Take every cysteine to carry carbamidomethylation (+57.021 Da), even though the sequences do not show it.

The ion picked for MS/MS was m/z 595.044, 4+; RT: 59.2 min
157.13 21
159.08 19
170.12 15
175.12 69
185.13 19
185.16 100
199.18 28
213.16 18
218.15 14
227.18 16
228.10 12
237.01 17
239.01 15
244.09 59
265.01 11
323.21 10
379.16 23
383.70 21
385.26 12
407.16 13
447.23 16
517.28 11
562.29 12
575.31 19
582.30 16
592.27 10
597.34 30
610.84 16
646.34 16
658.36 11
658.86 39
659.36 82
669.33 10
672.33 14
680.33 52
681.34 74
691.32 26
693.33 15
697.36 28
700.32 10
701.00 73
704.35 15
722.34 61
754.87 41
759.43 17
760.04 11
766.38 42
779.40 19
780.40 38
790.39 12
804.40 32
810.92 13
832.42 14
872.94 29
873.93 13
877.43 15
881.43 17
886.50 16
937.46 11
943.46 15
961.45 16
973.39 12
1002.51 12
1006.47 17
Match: VISGM(+15.99)EHVDAITRGEPPANPDR - secure
Elemental formula: C99H161N31O35S
Theoretical neutral mass: 2376.1492 Da
Matched intensity: 34%
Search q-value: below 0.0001
Protein match: Peptidyl-prolyl cis-trans isomerase (SPO2234, Q5LR95)
Position in protein: 137-158
Taxon: Ruegeria pomeroyi
Measured neutral mass: 2376.147 Da
Order taken from the database: G4-M5, A10-E15, P17-D21
Fragment annotation:
157.13 21 unknown
159.08 19 unknown
170.12 15 unknown
175.12 69 y1
185.13 19 unknown
185.16 100 a2
199.18 28 unknown
213.16 18 b2
218.15 14 unknown
227.18 16 unknown
228.10 12 unknown
237.01 17 unknown
239.01 15 unknown
244.09 59 unknown
265.01 11 unknown
323.21 10 unknown
379.16 23 unknown
383.70 21 y7 2+
385.26 12 unknown
407.16 13 unknown
447.23 16 unknown
517.28 11 unknown
562.29 12 unknown
575.31 19 unknown
582.30 16 y16 3+
592.27 10 internal-PPANPD
597.34 30 unknown
610.84 16 unknown
646.34 16 unknown
658.36 11 unknown
658.86 39 unknown
659.36 82 unknown
669.33 10 y6
672.33 14 unknown
680.33 52 unknown
681.34 74 unknown
691.32 26 unknown
693.33 15 y19 3+
697.36 28 y13 2+
700.32 10 unknown
701.00 73 unknown
704.35 15 b13-H2O 2+
722.34 61 y20 3+
754.87 41 y14 2+
759.43 17 unknown
760.04 11 y21 3+
766.38 42 y7
779.40 19 unknown
780.40 38 unknown
790.39 12 unknown
804.40 32 y15 2+
810.92 13 unknown
832.42 14 unknown
872.94 29 y16 2+
873.93 13 unknown
877.43 15 y8-H2O
881.43 17 unknown
886.50 16 unknown
937.46 11 y17 2+
943.46 15 unknown
961.45 16 unknown
973.39 12 unknown
1002.51 12 unknown
1006.47 17 unknown

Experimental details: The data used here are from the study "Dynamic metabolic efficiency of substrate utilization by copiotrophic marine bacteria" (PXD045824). Organisms in this study: Alteromonas macleodii and Ruegeria pomeroyi DSS-3. Conditions of this sample: strain: DSS-3; material: cells; medium: acetate. Digestion: trypsin. Source instrument: Orbitrap Fusion.